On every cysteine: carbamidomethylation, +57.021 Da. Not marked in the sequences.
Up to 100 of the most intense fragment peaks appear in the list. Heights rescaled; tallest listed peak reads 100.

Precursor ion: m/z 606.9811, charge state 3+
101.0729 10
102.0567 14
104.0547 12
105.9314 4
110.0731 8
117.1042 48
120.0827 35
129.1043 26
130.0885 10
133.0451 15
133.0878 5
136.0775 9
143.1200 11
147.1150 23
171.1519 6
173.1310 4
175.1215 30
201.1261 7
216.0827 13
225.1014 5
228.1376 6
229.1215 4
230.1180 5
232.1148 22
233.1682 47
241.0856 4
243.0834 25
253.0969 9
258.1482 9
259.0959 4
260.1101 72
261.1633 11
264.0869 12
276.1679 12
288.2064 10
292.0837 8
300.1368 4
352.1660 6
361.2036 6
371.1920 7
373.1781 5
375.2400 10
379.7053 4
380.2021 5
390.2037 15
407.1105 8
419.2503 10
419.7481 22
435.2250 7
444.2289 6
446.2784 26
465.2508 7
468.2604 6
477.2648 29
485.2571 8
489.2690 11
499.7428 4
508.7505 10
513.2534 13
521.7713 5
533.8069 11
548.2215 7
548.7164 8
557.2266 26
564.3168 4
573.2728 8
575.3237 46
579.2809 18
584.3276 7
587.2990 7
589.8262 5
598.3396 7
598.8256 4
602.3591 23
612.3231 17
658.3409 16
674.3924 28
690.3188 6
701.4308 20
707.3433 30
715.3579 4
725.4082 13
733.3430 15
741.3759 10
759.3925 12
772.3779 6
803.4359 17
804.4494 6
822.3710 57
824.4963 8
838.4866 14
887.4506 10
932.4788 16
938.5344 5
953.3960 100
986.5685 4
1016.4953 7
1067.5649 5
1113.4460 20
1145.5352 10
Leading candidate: FGRPEATQEEVEAVTR (0.99)
PTMs: none
Chemical formula: C77H123N23O28
Intensity explained: 27%
Bond coverage: 12 of 15
Precursor neutral mass: 1817.921 Da
Residues whose order the peaks leave open: F1-R3, P4-E5
Matched peaks:
101.07  immonium Q
102.06  immonium E
120.08  immonium F
175.12  y1
276.17  y2
361.20  b3
371.19  b7-H2O++
375.24  y3
380.20  b7++
435.23  b8-H2O++
444.23  b8++
446.28  y4
499.74  b9-H2O++
508.75  b9++
521.77  y9-H2O++
573.27  b10++
575.32  y5
587.30  b5
658.34  b6
674.39  y6
741.38  b7-H2O
759.39  b7
772.38  b14++
803.44  y7
887.45  b8
932.48  y8
1016.50  b9
1145.54  b10
Probable co-eluting peptide: FIDHVLVNEK (2+, m/z 607.34): y1 147.12, b2 261.16, y3 390.20, b4 513.25, y5 602.36, b5 612.32, y6 701.43, b6 725.41, y7 838.49, b9 1067.56

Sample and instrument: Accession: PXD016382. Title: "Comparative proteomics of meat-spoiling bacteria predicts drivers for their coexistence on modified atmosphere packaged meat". Sample conditions: material: bacterial cells; medium: meat simulation medium; time: exponential growth phase. Protease for the digest: trypsin. Instrument: Q Exactive HF-X; fragmentation: HCD.